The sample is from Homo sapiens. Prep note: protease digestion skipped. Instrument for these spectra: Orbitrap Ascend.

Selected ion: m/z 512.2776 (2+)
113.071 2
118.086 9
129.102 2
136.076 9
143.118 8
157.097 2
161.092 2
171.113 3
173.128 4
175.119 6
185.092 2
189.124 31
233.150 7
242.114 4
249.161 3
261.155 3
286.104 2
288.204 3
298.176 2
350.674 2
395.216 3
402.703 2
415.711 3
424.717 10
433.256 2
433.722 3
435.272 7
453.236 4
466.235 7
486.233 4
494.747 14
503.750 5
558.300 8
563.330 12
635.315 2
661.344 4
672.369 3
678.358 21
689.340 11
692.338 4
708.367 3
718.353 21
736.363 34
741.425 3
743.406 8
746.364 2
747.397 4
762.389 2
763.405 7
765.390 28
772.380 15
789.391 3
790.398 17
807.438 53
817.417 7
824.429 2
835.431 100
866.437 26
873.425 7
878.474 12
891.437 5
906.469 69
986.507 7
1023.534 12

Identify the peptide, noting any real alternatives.
YIRDSTVAV
Probability: 0.99

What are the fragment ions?
118.086 -> y(1), 136.076 -> immonium Y, 171.113 -> y(2)-H2O, 189.124 -> y(2), 249.161 -> a(2), 433.256 -> b(3), 635.315 -> b(5), 708.367 -> a(6), 718.353 -> b(6)-H2O, 736.363 -> b(6), 747.397 -> y(7), 807.438 -> a(7), 817.417 -> b(7)-H2O, 835.431 -> b(7), 878.474 -> a(8), 906.469 -> b(8)

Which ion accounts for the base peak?
mz=835.431; ion=b(7); description=the first 7 residues (YIRDSTV), charge 1+

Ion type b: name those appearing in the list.
b3, b5, b6, b7 and b8.